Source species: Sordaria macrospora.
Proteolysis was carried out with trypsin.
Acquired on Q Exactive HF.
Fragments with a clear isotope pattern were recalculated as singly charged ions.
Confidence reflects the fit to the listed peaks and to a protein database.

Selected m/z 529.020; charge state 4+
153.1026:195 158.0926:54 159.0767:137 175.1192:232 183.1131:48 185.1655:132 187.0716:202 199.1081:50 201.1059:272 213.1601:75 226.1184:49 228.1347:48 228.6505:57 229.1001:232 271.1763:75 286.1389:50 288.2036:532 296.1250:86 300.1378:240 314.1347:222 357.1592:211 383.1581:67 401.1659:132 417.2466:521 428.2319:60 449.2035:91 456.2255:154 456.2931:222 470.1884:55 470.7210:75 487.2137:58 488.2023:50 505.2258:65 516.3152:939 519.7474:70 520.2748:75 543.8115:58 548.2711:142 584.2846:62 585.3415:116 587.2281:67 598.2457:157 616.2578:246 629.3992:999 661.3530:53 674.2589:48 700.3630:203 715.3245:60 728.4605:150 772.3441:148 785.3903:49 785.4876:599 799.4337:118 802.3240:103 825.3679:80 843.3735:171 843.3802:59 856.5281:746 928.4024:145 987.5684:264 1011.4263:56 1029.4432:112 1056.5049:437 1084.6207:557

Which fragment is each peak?
y1 175.1192
y2 288.2036
y3 417.2466
y4 516.3152
y5 629.3992
y6 728.4605
y7 785.4876
y8 856.5281
y9 987.5684
y10 1084.6207
b2 187.0716
b6 587.2281
b7 674.2589
b8 802.3240
b11 1029.4432
y1-NH3 158.0926
y2-NH3 271.1763
a2 159.0767
int. VL-CO 185.1655
int. PT 199.1081
int. PM-CO 201.1059
int. VL 213.1601
int. GAP 226.1184
int. QV 228.1347
int. PM 229.1001
int. DPT-H2O 296.1250
int. APM 300.1378
int. DPT 314.1347
int. GAPM 357.1592
int. PTDS 401.1659
int. PMAGV 456.2255
int. PTDSS 488.2023
int. PTDSSQ 616.2578

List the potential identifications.
ADPTDSSQVGAPMAGVLVELR
Estimated confidence: 99%

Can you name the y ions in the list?
y1, y2, y3, y4, y5, y6, y7, y8, y9 and y10.

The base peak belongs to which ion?
At m/z 629.3992 the ion is y5, which denotes the last 5 residues (LVELR), charge 1+.